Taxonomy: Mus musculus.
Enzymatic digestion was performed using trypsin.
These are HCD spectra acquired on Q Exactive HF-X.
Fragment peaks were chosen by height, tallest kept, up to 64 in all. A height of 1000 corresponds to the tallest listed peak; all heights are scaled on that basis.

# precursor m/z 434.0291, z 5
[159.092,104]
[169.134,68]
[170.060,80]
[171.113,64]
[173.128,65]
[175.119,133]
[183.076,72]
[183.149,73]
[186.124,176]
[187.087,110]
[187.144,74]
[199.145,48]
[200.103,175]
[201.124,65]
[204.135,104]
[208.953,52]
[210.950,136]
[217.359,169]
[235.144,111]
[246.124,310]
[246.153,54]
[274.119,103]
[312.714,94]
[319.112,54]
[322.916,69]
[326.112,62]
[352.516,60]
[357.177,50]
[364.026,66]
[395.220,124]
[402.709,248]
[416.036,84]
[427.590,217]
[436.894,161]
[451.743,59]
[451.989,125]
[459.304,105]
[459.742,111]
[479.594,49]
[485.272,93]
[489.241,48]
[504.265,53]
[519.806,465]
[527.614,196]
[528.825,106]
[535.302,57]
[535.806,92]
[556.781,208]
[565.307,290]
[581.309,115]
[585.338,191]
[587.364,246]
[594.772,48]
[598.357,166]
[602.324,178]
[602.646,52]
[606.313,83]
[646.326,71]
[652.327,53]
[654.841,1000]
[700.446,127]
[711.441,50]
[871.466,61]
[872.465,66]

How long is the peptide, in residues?
Residue count: 21.

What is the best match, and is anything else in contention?
1. SWAQLSGKPVGHEGGLRGSSR | very high

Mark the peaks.
159.092 [imm W]; 175.119 [y1]; 246.124 [a2]; 274.119 [b2]; 352.516 [y10^3]; 357.177 [int(EGGL)]; 395.220 [y8^2]; 436.894 [y13^3]; 459.742 [y9^2]; 479.594 [y14^3]; 527.614 [y16^3]; 556.781 [y11^2]; 565.307 [y17^3]; 606.313 [y12^2]; 646.326 [y13-17^2]; 654.841 [y13^2]
Probably mixed in: KLNEILQVRGK (3+, m/z 433.27): 204.135 [y2]; 459.304 [y4]; 485.272 [b4]; 587.364 [y5]; 598.357 [b5]; 700.446 [y6]; 711.441 [b6]